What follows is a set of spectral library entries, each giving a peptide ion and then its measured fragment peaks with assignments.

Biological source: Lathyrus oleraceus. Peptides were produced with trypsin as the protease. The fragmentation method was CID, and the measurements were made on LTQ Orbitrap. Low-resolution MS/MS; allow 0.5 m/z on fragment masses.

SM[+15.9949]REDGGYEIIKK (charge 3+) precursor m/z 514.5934
242.2	0.020
257.2	0.012
275.3	0.013
306.9	0.037
315.7	0.011
352.8	0.015
388.3	0.041
391.3	0.012
397.4	0.031 y6++
401.6	0.015
410.8	0.022
415.9	0.014
425.0	0.023
426.0	0.032 y7++
433.9	0.041
438.8	0.012
442.8	0.091
445.5	0.016
447.8	0.029 b8-H2O++
454.5	0.362 y8++
455.3	0.013
456.9	0.014
477.0	0.012
480.4	0.016
481.4	0.012
483.4	0.016
484.6	0.021
487.5	0.124
489.1	0.013
491.0	0.014
493.5	1.000
501.4	0.111 y4+
502.6	0.081
503.5	0.030
504.4	0.011
505.2	0.014
564.0	0.013
568.8	0.012
571.3	0.039
577.9	0.033 b10++
612.4	0.021 y5-H2O+
628.3	0.012
630.5	0.086 y5+
631.5	0.033 y5+ iso1
633.4	0.011
635.2	0.161 b5+
636.3	0.043 b5+ iso1
637.3	0.011
654.6	0.027 y11++
670.6	0.016
675.6	0.016
685.4	0.013
692.3	0.015
707.6	0.050
731.3	0.013
749.2	0.050 b7+
750.4	0.016 b7+ iso1
793.4	0.018 y6+
912.3	0.022 b8+
1041.3	0.022 b9+
1042.4	0.017 b9+ iso1
1154.4	0.018 b10+
1267.5	0.027 b11+
1268.6	0.012 b11+ iso1
Estimated confidence: firm, 99%